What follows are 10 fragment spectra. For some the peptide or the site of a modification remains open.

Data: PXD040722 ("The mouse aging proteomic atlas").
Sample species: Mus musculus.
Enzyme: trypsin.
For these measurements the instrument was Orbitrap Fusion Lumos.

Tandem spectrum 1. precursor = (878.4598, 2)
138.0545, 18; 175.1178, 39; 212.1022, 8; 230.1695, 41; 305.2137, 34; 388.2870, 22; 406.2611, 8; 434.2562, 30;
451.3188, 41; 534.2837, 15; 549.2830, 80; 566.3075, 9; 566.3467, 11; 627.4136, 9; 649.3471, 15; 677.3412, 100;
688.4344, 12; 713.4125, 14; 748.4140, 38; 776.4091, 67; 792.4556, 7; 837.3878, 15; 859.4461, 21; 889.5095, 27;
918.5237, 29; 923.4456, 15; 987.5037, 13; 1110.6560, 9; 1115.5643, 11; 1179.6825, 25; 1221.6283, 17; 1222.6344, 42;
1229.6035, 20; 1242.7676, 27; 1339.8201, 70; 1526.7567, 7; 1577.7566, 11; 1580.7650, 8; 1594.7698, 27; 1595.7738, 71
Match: [TMTpro]-GGDTSDTESSIIIR via the M+1 peak, 0.80
Interpreted peaks: 1222.63 is y11 M+1, 175.12 is y1, 305.21 is tag ion, 918.52 is y8, 1221.63 is y11, 837.39 is b6, 534.28 is b3, 688.43 is y6

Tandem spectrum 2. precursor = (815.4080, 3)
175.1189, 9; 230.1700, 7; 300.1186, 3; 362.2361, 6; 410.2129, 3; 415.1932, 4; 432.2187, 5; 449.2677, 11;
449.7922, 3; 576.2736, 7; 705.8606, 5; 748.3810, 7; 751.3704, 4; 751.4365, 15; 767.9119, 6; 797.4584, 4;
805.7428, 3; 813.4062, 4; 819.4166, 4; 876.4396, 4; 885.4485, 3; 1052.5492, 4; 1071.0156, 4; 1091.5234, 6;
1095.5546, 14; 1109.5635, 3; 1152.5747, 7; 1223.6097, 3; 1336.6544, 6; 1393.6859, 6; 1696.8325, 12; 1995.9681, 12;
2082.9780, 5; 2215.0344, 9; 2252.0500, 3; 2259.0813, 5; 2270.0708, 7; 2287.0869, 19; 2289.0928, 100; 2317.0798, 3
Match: [TMTpro]-GSP[Oxidation]GEAGSAGP[Oxidation]AGPP[Oxidation]GLRGSP[Oxidation]GSR, 0.35
Interpreted peaks: 1095.55 is y11-NH3, 1995.97 is y22, 1696.83 is y19, 449.27 is b2, 175.12 is y1, 2270.07 is b23, 748.38 is b5, 576.27 is y6, 1152.57 is y12-NH3, 1336.65 is y14-NH3, 362.24 is b1, 1393.69 is y15-NH3, 1091.52 is b10, 432.22 is y4, 2082.98 is y23, 705.86 is y15 2+, 819.42 is b6, 813.41 is y18 2+, 415.19 is y4-NH3, 876.44 is b7, 300.12 is internal-P[Oxidation]GE, 1223.61 is y13-NH3, 885.45 is y9-NH3

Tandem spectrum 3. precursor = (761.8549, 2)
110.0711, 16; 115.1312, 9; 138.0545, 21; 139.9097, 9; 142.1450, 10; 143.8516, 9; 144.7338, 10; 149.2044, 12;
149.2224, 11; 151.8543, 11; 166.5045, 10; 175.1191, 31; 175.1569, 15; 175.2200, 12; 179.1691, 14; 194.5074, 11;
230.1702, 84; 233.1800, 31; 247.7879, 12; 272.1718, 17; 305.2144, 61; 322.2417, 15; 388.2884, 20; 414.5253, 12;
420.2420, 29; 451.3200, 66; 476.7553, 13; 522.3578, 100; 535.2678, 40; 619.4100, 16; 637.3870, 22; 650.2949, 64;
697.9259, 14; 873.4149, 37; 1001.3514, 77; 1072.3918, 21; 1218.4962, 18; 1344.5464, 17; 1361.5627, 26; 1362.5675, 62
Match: [+304.2071]-DDDSC[+45.9877]DAK[+304.2071], 0.90
From protein: Macrophage-expressed gene 1 protein (Mpeg1, A1L314)
Interpreted peaks: 522.36 is y2, 1001.35 is b6, 451.32 is y1, 650.29 is b3, 305.21 is tag ion, 535.27 is b2, 873.41 is y5, 420.24 is b1, 637.39 is y3, 1072.39 is b7

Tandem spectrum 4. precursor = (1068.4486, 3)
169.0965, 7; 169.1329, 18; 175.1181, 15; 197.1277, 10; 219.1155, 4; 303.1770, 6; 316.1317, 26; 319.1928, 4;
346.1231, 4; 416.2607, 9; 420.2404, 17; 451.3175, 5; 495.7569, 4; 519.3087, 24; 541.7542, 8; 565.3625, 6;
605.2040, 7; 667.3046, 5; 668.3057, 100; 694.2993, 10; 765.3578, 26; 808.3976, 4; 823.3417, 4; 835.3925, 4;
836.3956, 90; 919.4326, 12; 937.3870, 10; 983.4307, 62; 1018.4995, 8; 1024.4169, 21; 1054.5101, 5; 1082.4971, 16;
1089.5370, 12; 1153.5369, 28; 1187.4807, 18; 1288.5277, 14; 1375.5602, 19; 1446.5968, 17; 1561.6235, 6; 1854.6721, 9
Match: [+304.2071]-N[+0.9840]VC[+45.9877]PAM[+15.9949]VAPVC[+45.9877]GSDASTYSNEC[+45.9877]ELQR, 0.90
From protein: Agrin (Agrn, A2ASQ1)
Interpreted peaks: 668.31 is b3, 836.40 is b5, 983.43 is b6, 1153.54 is b8, 316.13 is internal-PAM[+15.9949], 765.36 is b4, 519.31 is b2, 1024.42 is y8, 1375.56 is y11, 1187.48 is y9, 169.13 is internal-PV-CO, 420.24 is b1, 1446.60 is y12, 1082.50 is b7, 175.12 is y1, 1288.53 is y10, 1089.54 is b8-CH4SO, 919.43 is b6-CH4SO, 197.13 is internal-PV, 937.39 is y7, 694.30 is y5, 1854.67 is y16, 416.26 is y3, 1018.50 is b7-CH4SO, 169.10 is internal-PA, 605.20 is internal-PVC[+45.9877]GSD, 303.18 is y2, 1561.62 is y13, 1054.51 is a7, 808.40 is a5, 823.34 is y6, 346.12 is internal-VC[+45.9877]P

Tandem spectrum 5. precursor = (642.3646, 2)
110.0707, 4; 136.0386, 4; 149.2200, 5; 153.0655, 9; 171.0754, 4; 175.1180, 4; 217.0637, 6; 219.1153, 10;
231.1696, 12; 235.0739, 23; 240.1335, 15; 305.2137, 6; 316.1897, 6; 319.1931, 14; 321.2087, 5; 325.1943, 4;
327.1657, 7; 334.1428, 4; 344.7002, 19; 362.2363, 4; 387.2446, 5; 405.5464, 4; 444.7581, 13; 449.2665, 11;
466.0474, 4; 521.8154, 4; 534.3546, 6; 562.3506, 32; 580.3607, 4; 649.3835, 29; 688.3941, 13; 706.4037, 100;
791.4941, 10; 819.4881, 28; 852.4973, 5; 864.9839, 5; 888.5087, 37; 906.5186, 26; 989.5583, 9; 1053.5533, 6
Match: [TMTpro]-GSISGISM[Oxidation]VL, 0.99
Molecular formula: C49[13C]7H99N11[15N]2O18S | Theoretical neutral mass: 1282.7127 Da | Share of listed intensity explained: 70% | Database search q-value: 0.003 | From protein: ATP synthase F(0) complex subunit f, mitochondrial (Atp5mf, P56135)
Interpreted peaks: 706.40 is b5, 888.51 is b7-H2O, 562.35 is b3, 649.38 is b4, 819.49 is b6, 906.52 is b7, 235.07 is internal-SM[Oxidation], 688.39 is b5-H2O, 231.17 is y2, 449.27 is b2, 791.49 is a6, 989.56 is b8-CH4SO, 217.06 is internal-SM[Oxidation]-H2O, 305.21 is tag ion, 534.35 is a3, 1053.55 is b8, 334.14 is internal-SM[Oxidation]V, 362.24 is b1

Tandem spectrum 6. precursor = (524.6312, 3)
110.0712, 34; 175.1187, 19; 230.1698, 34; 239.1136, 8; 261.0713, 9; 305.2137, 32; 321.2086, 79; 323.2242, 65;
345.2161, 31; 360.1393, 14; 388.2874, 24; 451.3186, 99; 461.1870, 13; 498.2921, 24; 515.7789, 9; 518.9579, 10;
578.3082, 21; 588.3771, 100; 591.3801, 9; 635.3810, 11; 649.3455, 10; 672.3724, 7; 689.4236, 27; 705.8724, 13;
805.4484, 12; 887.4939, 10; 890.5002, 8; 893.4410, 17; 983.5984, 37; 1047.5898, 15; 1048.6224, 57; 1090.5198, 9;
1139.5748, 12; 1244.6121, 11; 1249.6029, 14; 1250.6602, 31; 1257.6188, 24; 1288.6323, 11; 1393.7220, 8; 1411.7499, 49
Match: [TMTpro]-NTERNW[Oxidation]K[TMTpro], 0.40
Interpreted peaks: 451.32 is y1, 305.21 is tag ion, 805.45 is b4, 635.38 is y2-H2O, 649.35 is b3, 518.96 is precursor-NH3 3+

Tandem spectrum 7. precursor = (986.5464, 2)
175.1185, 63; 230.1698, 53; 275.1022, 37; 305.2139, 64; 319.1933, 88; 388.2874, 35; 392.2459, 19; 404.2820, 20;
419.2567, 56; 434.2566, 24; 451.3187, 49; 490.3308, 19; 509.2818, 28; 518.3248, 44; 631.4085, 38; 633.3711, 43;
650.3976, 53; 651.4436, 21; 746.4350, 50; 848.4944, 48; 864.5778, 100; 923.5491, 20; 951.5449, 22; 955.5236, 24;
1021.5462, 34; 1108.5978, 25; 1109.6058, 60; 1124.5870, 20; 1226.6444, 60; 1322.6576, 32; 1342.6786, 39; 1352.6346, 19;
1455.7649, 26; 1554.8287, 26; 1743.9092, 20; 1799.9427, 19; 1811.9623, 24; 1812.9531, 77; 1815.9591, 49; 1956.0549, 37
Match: [TMTpro]-NVLDTSW[Trp->Kynurenin]PTPPPALR, 0.90
Molecular formula: C83[13C]7H143N21[15N]2O26 | Theoretical neutral mass: 1971.0750 Da | Share of listed intensity explained: 37% | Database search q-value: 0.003 | From protein: Unconventional myosin-Ic (Myo1c, Q9WTI7)
Interpreted peaks: 305.21 is tag ion, 175.12 is y1, 1226.64 is y11, 419.26 is b1, 650.40 is y6, 746.44 is b4, 848.49 is y8, 518.32 is b2, 633.37 is y6-NH3, 631.41 is b3, 1021.55 is y9-NH3, 1124.59 is b7, 490.33 is a2

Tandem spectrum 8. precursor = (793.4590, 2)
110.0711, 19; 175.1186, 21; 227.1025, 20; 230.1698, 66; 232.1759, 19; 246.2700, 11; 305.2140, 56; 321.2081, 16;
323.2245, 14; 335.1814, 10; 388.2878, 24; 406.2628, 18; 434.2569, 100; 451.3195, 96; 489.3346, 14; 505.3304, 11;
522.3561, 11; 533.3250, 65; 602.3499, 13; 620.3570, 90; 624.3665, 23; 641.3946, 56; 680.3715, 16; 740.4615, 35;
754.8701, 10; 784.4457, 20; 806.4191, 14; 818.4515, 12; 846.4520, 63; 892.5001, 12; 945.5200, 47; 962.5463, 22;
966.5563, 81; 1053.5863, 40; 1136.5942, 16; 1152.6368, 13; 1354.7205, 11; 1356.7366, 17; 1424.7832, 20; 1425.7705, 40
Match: [TMTpro]-EVSPEVW[Trp->Kynurenin]K[TMTpro], 0.90
Molecular formula: C60[13C]14H118N12[15N]4O21 | Theoretical neutral mass: 1584.9009 Da | Share of listed intensity explained: 67% | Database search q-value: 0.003 | From protein: Acylglycerol kinase, mitochondrial (Agk, Q9ESW4)
Interpreted peaks: 434.26 is b1, 451.32 is y1, 620.36 is b3, 966.56 is y5, 533.33 is b2, 846.45 is b5, 305.21 is tag ion, 641.39 is y2, 945.52 is b6, 1053.59 is y6, 740.46 is y3, 624.37 is y2-NH3, 227.10 is internal-PE, 784.45 is precursor-H2O 2+, 406.26 is a1, 602.35 is b3-H2O, 818.45 is a5, 505.33 is a2

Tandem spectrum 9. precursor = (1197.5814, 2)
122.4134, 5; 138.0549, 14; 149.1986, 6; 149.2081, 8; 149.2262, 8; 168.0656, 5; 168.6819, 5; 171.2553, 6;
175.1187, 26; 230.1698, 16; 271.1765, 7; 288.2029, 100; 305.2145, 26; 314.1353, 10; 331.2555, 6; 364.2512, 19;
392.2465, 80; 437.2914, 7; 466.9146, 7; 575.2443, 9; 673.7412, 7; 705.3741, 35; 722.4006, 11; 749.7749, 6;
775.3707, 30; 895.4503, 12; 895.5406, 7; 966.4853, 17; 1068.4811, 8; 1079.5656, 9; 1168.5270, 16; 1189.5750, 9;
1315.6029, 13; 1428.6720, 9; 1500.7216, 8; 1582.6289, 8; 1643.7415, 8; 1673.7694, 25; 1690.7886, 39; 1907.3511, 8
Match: [TMTpro]-SPTDW[Trp->Kynurenin]ALFTYEGNSNDIR, 0.90
Molecular formula: C99[13C]7H157N25[15N]2O36 | Theoretical neutral mass: 2393.1460 Da | Share of listed intensity explained: 64% | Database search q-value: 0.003 | From protein: Drebrin-like protein (Dbnl, Q62418)
Interpreted peaks: 288.20 is y2, 392.25 is b1, 705.37 is b4, 775.37 is y7, 175.12 is y1, 305.21 is tag ion, 364.25 is a1, 966.49 is b6, 1168.53 is y10, 1315.60 is y11, 895.45 is b5, 314.14 is internal-PTD, 1428.67 is y12, 575.24 is internal-PTDW[Trp->Kynurenin]A, 1079.57 is b7, 271.18 is y2-NH3

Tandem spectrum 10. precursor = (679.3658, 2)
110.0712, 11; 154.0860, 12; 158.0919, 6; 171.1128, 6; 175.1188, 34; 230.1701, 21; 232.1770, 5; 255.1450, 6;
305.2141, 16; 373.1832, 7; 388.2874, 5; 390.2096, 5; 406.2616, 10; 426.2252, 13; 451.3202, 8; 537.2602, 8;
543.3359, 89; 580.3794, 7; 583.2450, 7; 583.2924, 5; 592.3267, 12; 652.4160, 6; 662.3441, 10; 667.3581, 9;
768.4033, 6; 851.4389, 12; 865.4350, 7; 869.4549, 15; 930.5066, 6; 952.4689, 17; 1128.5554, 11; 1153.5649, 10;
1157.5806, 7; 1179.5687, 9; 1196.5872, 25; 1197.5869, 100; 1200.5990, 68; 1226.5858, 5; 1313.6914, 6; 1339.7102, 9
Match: [TMTpro]-TSSSTTVGSAR, 0.99
Molecular formula: C48[13C]7H97N15[15N]2O22 | Theoretical neutral mass: 1356.7170 Da | Share of listed intensity explained: 23% | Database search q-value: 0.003 | From protein: Myeloid-associated differentiation marker (Myadm, O35682)
Interpreted peaks: 175.12 is y1, 952.47 is y10, 305.21 is tag ion, 869.45 is b6, 851.44 is b6-H2O, 406.26 is b1, 667.36 is b4, 865.44 is y9, 373.18 is y4-NH3, 158.09 is y1-NH3, 768.40 is b5, 390.21 is y4